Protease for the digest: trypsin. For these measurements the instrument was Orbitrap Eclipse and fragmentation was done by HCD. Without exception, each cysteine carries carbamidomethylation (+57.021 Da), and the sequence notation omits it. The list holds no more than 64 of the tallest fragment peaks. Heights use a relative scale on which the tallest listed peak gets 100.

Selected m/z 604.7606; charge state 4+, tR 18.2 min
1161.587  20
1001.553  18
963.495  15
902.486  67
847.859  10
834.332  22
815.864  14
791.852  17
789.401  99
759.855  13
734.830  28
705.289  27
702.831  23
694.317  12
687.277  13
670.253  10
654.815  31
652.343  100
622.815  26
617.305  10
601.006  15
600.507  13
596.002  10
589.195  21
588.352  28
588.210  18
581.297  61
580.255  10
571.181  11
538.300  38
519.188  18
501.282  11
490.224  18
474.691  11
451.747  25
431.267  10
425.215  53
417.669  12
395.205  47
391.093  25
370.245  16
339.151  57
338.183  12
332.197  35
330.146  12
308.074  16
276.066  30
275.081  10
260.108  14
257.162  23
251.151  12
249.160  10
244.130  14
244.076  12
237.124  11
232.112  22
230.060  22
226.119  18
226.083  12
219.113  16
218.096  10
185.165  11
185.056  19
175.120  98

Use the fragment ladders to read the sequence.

The 4+ precursor ion, m/z 604.7606, has neutral mass 2415.013 Da.

Beginning at water plus a proton (19.018), read the y ions from the C-terminus:
y1 175.120: +156.102 = R
y2 338.183: +163.063 = Y
y3 425.215: +87.032 = S
y4 538.300: +113.085 = L/I
y5 652.343: +114.043 = N
y6 789.401: +137.058 = H
y7 902.486: +113.085 = L/I
y8 1001.553: +99.067 = V
y9 1161.587: +160.034 = C(+57.02)
From the final y ion to the whole peptide (MH+): 1254.43 = a gap, not read here

b series, read from the N-terminus, beginning at a proton (1.007):
b2 276.066: +275.059 = a gap consistent with C(+57.02) + D
b3 391.093: +115.027 = D
b4 519.188: +128.095 = K
b6 705.289: +186.101 = a gap consistent with S + V
b7 834.332: +129.043 = E

b 834.332 plus y 1161.587 differs from the neutral mass plus two protons by 421.11 = a gap, not read here

So far the sequence reads <gap 275.059>DK<gap 186.101>E<gap 421.11>CVLHNLSYR, with masses in place of the unread parts. Each L may be isoleucine.

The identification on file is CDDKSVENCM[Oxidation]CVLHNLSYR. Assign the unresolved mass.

275.059: C[Carbamidomethyl]D, 275.058 by calculation
186.101: SV, 186.100 by calculation
421.11: NC[Carbamidomethyl]M[Oxidation], 421.109 by calculation
Its calculated mass is 2415.008 Da, and the precursor gives 2415.013.

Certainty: 0.99
Annotation:
652.343,y5
789.401,y6
175.120,y1
902.486,y7
581.297,y9++
425.215,y3
395.205,y6++
538.300,y4
654.815,y10++
276.066,b2
734.830,y11++
705.289,b6
622.815,y10-CH4SO++
451.747,y7++
391.093,b3
702.831,y11-CH4SO++
232.112,int CV-CO
834.332,b7
589.195,b5-NH3
1161.587,y9
1001.553,y8
588.210,b5-H2O
519.188,b4
490.224,y11+++
791.852,y12++
308.074,int CM[Oxidation]
260.108,int CV
244.130,int DK
759.855,y12-CH4SO++
687.277,b6-H2O
600.507,precursor-NH3++++
338.183,y2
417.669,b7++
251.151,int LH
474.691,b8++
501.282,y8++
847.859,y13-NH3++
275.081,int NC